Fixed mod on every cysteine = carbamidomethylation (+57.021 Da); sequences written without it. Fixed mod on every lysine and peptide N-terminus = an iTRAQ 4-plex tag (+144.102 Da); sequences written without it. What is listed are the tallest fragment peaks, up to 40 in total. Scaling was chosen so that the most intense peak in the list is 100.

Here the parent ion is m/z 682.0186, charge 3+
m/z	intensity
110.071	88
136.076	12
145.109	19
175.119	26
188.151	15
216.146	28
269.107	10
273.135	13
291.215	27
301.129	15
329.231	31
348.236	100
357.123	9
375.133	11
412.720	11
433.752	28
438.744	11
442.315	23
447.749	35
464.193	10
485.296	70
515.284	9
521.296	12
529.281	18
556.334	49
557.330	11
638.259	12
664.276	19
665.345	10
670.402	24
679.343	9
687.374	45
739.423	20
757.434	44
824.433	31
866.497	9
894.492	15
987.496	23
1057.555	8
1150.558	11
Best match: ALLNNSHYYHMAHGK
Probability correct: 0.99
Mods: only the fixed ones
Calculated mass: 2043.0352 Da
Mass error: -0.6 ppm
Intensity explained: 85%
Protein: Dihydrolipoyl dehydrogenase, mitochondrial (Dld, O08749)
Explained peaks: 291.215 (y1), 348.236 (y2), 485.296 (y3), 556.334 (y4), 687.374 (y5), 824.433 (y6), 412.720 (y6²⁺), 987.496 (y7), 1150.558 (y8), 216.146 (b1), 329.231 (b2), 442.315 (b3), 670.402 (b5), 757.434 (b6), 894.492 (b7), 447.749 (b7²⁺), 1057.555 (b8), 529.281 (b8²⁺), 679.343 (b10²⁺), 739.423 (b6-H2O), 438.744 (b7-H2O²⁺), 188.151 (a1), 866.497 (a7), 269.107 (internal HM), 273.135 (internal HY-CO), 301.129 (internal HY), 464.193 (internal HYY), 110.071 (Imm-H), 136.076 (Imm-Y), 145.109 (whole tag)

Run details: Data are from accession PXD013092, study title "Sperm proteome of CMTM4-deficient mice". The sample was prepared from Mus musculus. Experimental condition: material: sperm; itraq mix: Cmtm4 knockout and wild type. Digestion protease: trypsin. The measurements were made on Q Exactive.